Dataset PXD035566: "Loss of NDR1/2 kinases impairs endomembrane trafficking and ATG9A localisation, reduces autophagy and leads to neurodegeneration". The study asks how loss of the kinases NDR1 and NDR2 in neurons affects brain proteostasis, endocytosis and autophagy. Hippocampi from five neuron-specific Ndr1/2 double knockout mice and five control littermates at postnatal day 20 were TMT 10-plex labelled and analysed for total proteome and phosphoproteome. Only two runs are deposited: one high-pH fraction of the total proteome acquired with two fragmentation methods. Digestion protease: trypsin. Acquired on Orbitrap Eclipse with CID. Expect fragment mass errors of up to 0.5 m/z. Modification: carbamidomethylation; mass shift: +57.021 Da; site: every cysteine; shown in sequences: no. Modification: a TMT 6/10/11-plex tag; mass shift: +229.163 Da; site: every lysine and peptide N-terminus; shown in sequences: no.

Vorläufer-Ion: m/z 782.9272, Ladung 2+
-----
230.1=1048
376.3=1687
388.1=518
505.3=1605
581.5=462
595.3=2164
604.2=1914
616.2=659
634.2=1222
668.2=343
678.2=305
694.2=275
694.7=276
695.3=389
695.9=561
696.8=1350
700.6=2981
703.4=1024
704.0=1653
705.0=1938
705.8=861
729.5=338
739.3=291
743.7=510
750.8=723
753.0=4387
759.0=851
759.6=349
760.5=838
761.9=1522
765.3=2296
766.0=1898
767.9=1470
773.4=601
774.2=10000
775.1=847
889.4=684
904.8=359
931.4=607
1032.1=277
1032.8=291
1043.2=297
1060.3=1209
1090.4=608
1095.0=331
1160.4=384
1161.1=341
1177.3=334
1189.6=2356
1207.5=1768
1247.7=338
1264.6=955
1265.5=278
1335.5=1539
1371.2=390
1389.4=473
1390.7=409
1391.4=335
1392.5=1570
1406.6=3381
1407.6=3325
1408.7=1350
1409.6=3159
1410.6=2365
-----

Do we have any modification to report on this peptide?
No.

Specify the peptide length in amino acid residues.
9 amino acid residues.

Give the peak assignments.
y1 376.3; y2 505.3; b8^2+ 595.3; y3-H2O 616.2; y3 634.2; y4-NH3 773.4; parent-H2O^2+ 774.2; b6 931.4; y6 1090.4; b8 1189.6; y8-NH3 1247.7; y8 1264.6; y8 iso1 1265.5

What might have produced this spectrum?
ASSWNREEK (99%)

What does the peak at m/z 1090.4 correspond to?
The ion observed at m/z 1090.4 is y6. It represents the last 6 residues (WNREEK), charge 1+.

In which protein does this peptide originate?
Neuronal-specific septin-3 (Septin3, Q9Z1S5), residues 90 to 98.

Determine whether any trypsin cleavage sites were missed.
It contains 1, located after R6.